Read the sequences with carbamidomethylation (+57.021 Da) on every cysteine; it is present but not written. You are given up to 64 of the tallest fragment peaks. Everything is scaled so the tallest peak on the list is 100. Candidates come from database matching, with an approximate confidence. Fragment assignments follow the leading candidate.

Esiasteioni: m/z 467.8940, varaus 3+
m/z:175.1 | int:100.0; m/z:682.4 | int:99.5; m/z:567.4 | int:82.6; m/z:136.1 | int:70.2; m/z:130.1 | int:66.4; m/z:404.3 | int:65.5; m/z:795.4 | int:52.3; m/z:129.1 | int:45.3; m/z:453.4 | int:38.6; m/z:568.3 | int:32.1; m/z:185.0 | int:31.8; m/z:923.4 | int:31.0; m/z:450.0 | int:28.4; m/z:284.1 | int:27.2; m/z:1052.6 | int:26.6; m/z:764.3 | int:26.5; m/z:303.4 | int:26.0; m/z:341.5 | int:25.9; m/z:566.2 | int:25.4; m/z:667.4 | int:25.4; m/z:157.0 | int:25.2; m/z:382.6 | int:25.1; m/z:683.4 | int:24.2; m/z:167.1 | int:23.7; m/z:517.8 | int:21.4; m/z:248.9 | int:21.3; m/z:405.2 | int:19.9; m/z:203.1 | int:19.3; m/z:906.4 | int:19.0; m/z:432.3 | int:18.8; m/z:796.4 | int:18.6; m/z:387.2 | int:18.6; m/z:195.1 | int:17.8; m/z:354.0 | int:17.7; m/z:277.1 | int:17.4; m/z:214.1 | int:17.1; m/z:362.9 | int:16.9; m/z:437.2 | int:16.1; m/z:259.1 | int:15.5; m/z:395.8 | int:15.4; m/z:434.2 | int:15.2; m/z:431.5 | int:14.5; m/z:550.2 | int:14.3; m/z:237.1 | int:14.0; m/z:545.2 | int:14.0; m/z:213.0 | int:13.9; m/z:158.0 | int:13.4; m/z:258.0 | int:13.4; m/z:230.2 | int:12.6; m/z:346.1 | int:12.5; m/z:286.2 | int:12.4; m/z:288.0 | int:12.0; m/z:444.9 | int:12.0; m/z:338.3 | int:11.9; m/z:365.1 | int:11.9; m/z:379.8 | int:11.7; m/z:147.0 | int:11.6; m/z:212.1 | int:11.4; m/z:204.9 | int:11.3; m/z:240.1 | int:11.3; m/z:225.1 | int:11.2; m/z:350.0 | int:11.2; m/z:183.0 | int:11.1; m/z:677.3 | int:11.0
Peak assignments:
404.3 y_3 +TKR
567.4 y_4 +Y
284.1 y_4++
682.4 y_5 +D
795.4 y_6 +L
923.4 y_7 +Q
1052.6 y_8 +E
203.1 b_2 +TT
550.2 b_9++
286.2 y_2-NH3
906.4 y_7-NH3
453.4 y_7-H2O++
175.1 y_1 or a_2
136.1 Y immonium
405.2 y_3 isotope
568.3 y_4 isotope
683.4 y_5 isotope
796.4 y_6 isotope
Possible identities:
  TTM(ox)EQLDYTKR (prob. 0.99)
Modifications: oxidation on M3
Formula: C58H96N16O22S
Theoretical neutral mass: 1400.6606 Da
Precursor error: -0.3 ppm
Intensity explained: 47%
From protein: Oleosin (LOC101259407, A0A3Q7J4T9)
Order not shown by the fragments: K10-R11

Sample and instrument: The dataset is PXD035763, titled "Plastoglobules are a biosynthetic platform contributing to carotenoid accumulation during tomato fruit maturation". The sample material stems from Solanum lycopersicum. The digesting enzyme was trypsin. Instrument used: Orbitrap Exploris 480. Fragment tolerance: 0.5 m/z.